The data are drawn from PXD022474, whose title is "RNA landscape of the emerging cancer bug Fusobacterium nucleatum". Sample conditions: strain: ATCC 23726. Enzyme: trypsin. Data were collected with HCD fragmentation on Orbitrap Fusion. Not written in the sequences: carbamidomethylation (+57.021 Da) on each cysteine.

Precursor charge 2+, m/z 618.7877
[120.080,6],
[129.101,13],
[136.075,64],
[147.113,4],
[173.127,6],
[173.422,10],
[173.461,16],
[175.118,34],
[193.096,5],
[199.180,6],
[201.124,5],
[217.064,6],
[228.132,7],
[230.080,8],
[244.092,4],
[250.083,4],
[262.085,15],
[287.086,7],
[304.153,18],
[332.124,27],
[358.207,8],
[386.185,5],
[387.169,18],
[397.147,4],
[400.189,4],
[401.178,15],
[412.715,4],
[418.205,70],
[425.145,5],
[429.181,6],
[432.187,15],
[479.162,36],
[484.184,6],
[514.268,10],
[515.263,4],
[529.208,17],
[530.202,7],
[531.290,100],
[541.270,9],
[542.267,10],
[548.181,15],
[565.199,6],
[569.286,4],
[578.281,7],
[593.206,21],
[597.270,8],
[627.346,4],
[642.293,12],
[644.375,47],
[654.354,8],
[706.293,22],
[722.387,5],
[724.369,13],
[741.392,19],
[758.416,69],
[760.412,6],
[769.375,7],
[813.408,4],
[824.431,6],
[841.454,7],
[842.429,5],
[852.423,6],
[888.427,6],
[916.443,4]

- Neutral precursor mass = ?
  1235.561 Da, obtained as 2 × (m/z − 1.00728).

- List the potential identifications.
  (-17.03)-QGYM(+15.99)NLLNER
Confidence: 99%
Not ruled out: none

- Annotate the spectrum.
  immonium Y (136.075); y1 (175.118); NE internal (244.092); M(+15.99)N internal (262.085); b3 (332.124); y3-H2O (400.189); y3-NH3 (401.178); y3 (418.205); b4 (479.162); y4-NH3 (514.268); b5-CH4SO (529.208); y4 (531.290); b5 (593.206); y5-NH3 (627.346); b6-CH4SO (642.293); y5 (644.375); b6 (706.293); y6-NH3 (741.392); y6 (758.416); y7-CH4SO (841.454); y7-NH3 (888.427)

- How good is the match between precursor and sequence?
  That is an error of +0.3 ppm, since the calculated m/z is 618.7875.

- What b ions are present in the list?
  b3, b4, b5 and b6.